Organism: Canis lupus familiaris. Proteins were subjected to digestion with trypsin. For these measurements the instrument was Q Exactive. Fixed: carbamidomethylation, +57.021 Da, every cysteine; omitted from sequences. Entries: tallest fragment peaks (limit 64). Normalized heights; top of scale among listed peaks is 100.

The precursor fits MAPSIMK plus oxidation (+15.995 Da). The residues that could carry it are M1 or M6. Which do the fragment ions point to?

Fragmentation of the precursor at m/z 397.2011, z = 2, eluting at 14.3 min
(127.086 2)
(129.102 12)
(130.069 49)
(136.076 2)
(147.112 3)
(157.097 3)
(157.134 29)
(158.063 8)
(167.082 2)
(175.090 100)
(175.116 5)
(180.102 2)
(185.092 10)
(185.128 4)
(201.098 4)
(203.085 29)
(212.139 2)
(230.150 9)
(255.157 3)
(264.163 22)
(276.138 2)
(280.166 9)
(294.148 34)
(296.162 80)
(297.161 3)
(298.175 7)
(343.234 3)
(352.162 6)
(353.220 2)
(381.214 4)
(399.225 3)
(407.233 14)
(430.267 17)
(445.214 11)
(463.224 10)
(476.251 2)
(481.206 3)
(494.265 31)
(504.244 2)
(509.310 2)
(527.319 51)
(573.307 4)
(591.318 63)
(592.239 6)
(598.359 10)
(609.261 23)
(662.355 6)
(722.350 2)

Modified at M6: MAPSIM[Oxidation]K. Placement on M6 fits y2+ at 294.148, y5++ at 296.162 and y5+ at 591.318; placement on M1 does not.

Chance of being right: 99%
Interpreted peaks: 147.112 (y1+), 294.148 (y2+), 407.233 (y3+), 494.265 (y4+), 591.318 (y5+), 296.162 (y5++), 662.355 (y6+), 203.085 (b2+), 129.102 (y1-H2O+), 230.150 (y2-CH4SO+), 276.138 (y2-H2O+), 343.234 (y3-CH4SO+), 430.267 (y4-CH4SO+), 476.251 (y4-H2O+), 527.319 (y5-CH4SO+), 573.307 (y5-H2O+), 264.163 (y5-CH4SO++), 598.359 (y6-CH4SO+), 175.090 (a2+), 157.097 (int. PS-CO), 167.082 (int. PS-H2O), 185.092 (int. PS), 280.166 (int. PSI-H2O), 298.175 (int. PSI), 445.214 (int. PSIM[Oxidation])